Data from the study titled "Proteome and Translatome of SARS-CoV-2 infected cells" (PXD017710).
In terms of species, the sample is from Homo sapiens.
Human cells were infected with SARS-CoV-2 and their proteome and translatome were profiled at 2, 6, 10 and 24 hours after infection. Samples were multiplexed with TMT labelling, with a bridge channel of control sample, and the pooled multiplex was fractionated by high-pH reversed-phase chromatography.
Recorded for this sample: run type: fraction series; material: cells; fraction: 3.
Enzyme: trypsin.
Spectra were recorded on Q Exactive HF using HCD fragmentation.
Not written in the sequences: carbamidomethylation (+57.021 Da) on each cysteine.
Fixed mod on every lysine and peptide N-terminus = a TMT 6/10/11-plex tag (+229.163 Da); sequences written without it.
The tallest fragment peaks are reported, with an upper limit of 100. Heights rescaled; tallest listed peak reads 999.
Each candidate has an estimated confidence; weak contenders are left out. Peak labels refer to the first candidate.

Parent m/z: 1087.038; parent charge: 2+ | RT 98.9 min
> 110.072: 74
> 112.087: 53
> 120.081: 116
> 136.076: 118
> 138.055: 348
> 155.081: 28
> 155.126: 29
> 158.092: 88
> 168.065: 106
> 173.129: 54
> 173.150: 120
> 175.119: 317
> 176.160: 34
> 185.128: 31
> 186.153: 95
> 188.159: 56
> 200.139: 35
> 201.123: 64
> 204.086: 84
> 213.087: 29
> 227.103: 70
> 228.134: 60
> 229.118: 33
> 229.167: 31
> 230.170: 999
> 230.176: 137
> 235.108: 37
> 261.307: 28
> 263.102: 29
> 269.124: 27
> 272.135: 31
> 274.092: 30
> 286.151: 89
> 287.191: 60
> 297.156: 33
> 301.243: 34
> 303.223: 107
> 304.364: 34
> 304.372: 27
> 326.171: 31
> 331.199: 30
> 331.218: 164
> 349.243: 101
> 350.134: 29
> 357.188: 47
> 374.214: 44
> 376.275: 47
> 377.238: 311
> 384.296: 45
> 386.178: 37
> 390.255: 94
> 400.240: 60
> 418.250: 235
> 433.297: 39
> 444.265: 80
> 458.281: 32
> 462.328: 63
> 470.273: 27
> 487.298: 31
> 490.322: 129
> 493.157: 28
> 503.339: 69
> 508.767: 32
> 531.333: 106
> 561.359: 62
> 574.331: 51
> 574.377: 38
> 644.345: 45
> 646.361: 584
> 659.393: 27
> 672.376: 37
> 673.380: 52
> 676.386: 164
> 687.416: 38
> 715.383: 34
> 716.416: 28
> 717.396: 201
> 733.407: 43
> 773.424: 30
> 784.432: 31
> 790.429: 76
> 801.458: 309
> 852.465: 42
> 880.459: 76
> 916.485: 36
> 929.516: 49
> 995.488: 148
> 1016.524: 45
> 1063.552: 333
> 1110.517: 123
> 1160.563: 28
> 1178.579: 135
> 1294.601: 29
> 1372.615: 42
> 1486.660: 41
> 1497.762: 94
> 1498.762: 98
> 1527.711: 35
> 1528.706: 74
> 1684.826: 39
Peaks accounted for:
175.119 → y1
374.214 → y3
487.298 → y4
574.331 → y5
687.416 → y6
801.458 → y7
916.485 → y8
1063.552 → y9
1178.579 → y10
1527.711 → y13
331.218 → b1
418.250 → b2
531.333 → b3
646.361 → b4
717.396 → b5
880.459 → b6
995.488 → b7
1110.517 → b8
1372.615 → b10
1486.660 → b11
158.092 → y1-NH3
286.151 → y2-NH3
357.188 → y3-NH3
470.273 → y4-NH3
784.432 → y7-NH3
1160.563 → y10-H2O
400.240 → b2-H2O
303.223 → a1
390.255 → a2
503.339 → a3
852.465 → a6
173.129 → int SI-CO
185.128 → int LA
200.139 → int NI-CO
201.123 → int SI
228.134 → int NI
229.118 → int ID
235.108 → int AY
263.102 → int N(deam)F
350.134 → int DAY
493.157 → int DN(deam)FD
112.087 → R-NH3 immonium
120.081 → F immonium
136.076 → Y immonium
230.170 → intact tag
Top hit: TSIDAYDN(deam)FDNISLAQR
Match probability: 0.99
Could also be: none
Formula: C91[13C]4H146N23[15N]O34
Monoisotopic mass: 2172.0538 Da
Explained intensity: 60%
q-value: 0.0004
Protein: Clathrin heavy chain 1 (CLTC, Q00610)
Location: 1482-1498
Protein's organism: Homo sapiens
Precursor neutral mass: 2172.061 Da
Stretches of unproven order: A15-Q16